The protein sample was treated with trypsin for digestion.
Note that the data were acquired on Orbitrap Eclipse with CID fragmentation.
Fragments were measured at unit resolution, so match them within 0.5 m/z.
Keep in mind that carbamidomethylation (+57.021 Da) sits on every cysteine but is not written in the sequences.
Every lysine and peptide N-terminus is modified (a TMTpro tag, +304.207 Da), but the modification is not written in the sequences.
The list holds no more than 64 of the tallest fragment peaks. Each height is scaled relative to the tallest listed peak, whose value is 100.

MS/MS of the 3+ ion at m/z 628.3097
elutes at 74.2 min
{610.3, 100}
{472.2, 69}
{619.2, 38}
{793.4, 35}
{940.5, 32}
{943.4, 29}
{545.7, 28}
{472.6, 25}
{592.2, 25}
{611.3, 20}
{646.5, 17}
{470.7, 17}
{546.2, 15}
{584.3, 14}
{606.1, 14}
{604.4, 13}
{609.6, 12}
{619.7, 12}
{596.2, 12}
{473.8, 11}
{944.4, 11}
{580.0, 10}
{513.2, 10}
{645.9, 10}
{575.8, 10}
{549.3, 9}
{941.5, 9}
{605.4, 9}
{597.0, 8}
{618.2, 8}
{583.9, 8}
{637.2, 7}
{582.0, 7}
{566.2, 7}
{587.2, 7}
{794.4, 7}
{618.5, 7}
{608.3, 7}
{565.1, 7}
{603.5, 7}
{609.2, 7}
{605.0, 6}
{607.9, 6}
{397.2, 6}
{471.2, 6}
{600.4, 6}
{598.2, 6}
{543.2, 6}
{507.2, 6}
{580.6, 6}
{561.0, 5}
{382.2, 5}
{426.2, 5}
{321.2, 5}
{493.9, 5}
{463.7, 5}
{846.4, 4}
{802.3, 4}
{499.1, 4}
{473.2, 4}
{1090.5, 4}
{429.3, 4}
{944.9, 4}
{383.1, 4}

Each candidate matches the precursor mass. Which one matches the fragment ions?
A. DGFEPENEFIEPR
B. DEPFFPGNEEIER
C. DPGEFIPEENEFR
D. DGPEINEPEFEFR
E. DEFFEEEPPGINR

Answer: B

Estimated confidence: very strong
Marked peaks: y10-H2O++ = 610.3 | y8++ = 472.2 | y10++ = 619.2 | b4 = 793.4 | b5 = 940.5 | y8 = 943.4 | y9++ = 545.7 | b3 = 646.5 | y4 = 546.2 | y8 isotope = 944.4 | b2 = 549.3 | b5 isotope = 941.5 | b4 isotope = 794.4 | y7 = 846.4 | y9 = 1090.5